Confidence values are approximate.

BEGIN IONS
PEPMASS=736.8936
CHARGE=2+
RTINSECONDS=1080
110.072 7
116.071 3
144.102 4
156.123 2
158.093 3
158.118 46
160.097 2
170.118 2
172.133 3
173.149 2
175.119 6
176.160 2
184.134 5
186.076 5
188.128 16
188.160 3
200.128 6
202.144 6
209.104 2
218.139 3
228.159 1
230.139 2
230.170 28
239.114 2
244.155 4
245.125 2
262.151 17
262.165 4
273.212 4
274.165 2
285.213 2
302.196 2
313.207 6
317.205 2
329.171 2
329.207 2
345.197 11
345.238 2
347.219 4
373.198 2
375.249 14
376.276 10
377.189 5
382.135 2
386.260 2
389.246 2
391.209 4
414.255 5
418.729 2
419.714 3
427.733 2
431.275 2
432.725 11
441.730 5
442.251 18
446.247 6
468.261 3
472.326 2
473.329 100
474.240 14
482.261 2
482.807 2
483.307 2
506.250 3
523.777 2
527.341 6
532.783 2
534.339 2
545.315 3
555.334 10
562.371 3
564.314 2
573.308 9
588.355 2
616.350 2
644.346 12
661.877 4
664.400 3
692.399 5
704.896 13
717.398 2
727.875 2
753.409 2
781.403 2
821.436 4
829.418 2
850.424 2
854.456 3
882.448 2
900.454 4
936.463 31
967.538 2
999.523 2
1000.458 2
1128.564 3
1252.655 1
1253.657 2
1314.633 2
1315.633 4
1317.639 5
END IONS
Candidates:
1) (+229.16)-M(+15.99)EIHEDPK(+229.16) 0.99
PTMs: a TMT 6/10/11-plex tag on the N-terminus, oxidation on M1 and a TMT 6/10/11-plex tag on K8
Precursor mass error: -1.4 ppm
Explained intensity: 40%
Bond coverage: 6 of 7
Taxon: Mus musculus
Observed mass: 1471.773 Da
Stretches of unproven order: M1-E2
Explained peaks: 110.072 immonium H | 230.170 tag ion | 376.276 y1 | 382.135 internal HED | 418.729 y5-18(2+) | 427.733 y5(2+) | 442.251 b2-64 | 473.329 y2 | 506.250 b2 | 555.334 b3-64 | 588.355 y3 | 704.896 p-64(2+) | 717.398 y4 | 821.436 b5-64 | 854.456 y5 | 936.463 b6-64 | 967.538 y6 | 1000.458 b6

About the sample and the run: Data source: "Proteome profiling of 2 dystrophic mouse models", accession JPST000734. The analysed material came from Mus musculus. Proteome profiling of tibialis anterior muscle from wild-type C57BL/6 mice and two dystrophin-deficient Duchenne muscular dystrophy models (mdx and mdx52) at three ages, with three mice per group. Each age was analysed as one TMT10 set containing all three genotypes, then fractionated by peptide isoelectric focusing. The sample: strain: C57BL/6 background; material: tibialis anterior muscle; health: mixed: healthy and Duchenne muscular dystrophy models; time: 80 weeks of age; multiplexed genotypes: wild type, mdx, mdx52 (3 mice each); fraction: IEF fraction 48. Protein digestion was performed with trypsin. Mass spectrometer: Q Exactive. Fragmentation method: HCD.